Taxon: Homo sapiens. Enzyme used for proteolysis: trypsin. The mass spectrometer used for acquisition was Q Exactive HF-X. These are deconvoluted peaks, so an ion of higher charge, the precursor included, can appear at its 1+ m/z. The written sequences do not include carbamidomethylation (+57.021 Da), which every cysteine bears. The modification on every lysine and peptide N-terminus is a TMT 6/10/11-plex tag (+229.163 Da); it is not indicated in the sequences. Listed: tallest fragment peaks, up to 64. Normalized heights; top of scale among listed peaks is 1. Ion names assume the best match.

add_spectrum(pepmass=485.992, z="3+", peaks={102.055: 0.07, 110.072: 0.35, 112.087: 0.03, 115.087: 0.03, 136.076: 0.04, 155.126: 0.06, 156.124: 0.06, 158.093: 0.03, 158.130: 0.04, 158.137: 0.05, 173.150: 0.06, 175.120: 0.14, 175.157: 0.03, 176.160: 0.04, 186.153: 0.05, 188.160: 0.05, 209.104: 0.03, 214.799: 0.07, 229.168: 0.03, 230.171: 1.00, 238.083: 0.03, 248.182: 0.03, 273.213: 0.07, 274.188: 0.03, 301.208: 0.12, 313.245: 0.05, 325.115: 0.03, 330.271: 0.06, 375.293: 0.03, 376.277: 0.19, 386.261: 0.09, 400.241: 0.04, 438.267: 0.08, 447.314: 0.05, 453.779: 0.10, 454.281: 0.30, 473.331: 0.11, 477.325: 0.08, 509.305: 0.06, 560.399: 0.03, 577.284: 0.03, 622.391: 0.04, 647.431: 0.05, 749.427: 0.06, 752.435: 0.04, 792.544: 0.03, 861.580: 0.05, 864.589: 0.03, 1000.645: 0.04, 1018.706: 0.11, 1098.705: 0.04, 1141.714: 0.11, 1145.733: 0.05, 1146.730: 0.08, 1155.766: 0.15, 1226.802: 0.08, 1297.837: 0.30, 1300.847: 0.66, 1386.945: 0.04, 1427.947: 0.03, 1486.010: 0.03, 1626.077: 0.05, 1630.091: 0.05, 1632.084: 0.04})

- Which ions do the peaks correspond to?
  {"y1": 376.277, "y2": 477.325, "y5": 1018.706, "y6": 1155.766, "b1": 301.208, "b2": 438.267, "b3": 509.305, "b4": 622.391, "a1": 273.213, "immonium H": 110.072, "whole tag": 230.171}

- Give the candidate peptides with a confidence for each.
  1. AHALKTK (very high, 99%)

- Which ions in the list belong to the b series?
  b1, b2, b3 and b4.

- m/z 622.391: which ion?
  The signal at m/z 622.391 is annotated b4: the first 4 residues (AHAL), charge 1+.

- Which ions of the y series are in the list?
  y1, y2, y5 and y6.